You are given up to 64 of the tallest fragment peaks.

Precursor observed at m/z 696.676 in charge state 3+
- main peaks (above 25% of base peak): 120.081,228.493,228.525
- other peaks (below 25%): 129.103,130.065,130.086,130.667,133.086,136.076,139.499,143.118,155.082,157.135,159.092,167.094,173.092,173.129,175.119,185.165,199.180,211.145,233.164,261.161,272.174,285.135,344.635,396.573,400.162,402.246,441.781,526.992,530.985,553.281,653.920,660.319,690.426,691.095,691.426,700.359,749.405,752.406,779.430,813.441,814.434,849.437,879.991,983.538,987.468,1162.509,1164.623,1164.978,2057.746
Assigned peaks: 175.119 is y1 | 272.174 is y2 | 553.281 is y4 | 700.359 is y5 | 813.441 is y6 | 983.538 is y8 | 285.135 is b2 | 400.162 is b3 | 660.319 is b5 | 1162.509 is b10 | 120.081 is imm. F | 159.092 is imm. W
Candidate: FHDFLGDSWGILFSH[Carbamidomethyl]PR [likely]
Observed mass: 2087.006 Da

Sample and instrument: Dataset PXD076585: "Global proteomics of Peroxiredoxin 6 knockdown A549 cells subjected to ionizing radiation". The sample comes from Homo sapiens. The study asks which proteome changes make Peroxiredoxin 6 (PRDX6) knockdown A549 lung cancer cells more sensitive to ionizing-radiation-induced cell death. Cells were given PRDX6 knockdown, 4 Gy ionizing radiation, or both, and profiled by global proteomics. Conditions of this sample: strain: A549; material: cells. Proteins were digested with trypsin. Instrument = Orbitrap Exploris 480; fragmentation = HCD.